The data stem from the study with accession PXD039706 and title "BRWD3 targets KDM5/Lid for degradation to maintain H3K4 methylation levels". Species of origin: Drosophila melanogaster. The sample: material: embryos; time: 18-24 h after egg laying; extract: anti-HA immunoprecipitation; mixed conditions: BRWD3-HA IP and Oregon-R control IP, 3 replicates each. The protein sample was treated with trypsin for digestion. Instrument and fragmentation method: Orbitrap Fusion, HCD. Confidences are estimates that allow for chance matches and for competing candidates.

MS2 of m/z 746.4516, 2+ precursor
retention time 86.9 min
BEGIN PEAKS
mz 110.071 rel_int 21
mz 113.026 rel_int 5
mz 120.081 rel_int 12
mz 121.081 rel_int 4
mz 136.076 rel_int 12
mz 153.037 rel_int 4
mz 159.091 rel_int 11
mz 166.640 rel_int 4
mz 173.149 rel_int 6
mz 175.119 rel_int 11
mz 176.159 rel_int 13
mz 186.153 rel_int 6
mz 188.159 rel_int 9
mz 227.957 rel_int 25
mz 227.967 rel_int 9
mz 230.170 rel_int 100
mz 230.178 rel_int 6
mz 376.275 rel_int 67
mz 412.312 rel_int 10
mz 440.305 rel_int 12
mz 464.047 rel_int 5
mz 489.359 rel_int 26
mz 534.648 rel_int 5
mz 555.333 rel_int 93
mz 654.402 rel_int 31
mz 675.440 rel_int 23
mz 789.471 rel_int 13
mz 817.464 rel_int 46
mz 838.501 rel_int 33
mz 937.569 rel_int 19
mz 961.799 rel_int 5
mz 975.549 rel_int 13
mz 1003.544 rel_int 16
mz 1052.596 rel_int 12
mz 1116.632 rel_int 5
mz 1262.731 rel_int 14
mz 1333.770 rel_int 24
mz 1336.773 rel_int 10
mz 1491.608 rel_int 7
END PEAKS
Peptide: [+229.1629]-PLDVYWLK[+229.1629]
Conf.: 99%
PTMs: a TMT 6/10/11-plex tag on the N-terminus and a TMT 6/10/11-plex tag on K8
Formula: C68[13C]8H116N12[15N]2O16
Theoretical neutral mass: 1490.8903 Da
Error: -1.1 ppm
Explained intensity: 73%
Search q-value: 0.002
Precursor neutral mass: 1490.889 Da
Order not fixed by the main ion series: P1-L2
Ion assignments:
imm Y	136.076
imm W	159.091
cleaved tag	230.170
y1	376.275
a2	412.312
b2	440.305
y2	489.359
b3	555.333
b4	654.402
y3	675.440
a5	789.471
b5	817.464
y4	838.501
y5	937.569
a6	975.549
b6	1003.544
y6	1052.596
b7	1116.632